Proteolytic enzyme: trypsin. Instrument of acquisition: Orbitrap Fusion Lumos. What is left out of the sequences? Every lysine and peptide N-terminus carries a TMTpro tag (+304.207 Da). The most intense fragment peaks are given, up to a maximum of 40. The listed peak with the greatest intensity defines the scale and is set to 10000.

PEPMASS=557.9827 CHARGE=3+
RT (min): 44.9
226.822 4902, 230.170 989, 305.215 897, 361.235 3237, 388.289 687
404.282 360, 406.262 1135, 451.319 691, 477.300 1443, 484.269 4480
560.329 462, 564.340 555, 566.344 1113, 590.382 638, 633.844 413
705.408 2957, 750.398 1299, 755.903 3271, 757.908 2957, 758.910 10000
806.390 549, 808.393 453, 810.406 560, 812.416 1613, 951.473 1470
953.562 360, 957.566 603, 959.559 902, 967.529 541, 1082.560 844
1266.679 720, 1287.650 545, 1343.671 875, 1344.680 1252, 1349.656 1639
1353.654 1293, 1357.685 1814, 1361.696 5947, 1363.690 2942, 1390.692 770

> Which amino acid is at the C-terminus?
Arginine (R).

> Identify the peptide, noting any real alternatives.
TAIDMDKNR - confident

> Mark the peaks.
whole tag at 305.215 | y3++ at 361.235 | b1 at 406.262 | b2 at 477.300 | y5++ at 484.269 | b3 at 590.382 | y8++ at 633.844 | b4 at 705.408 | b6 at 951.473 | y5 at 967.529 | y6 at 1082.560 | y8 at 1266.679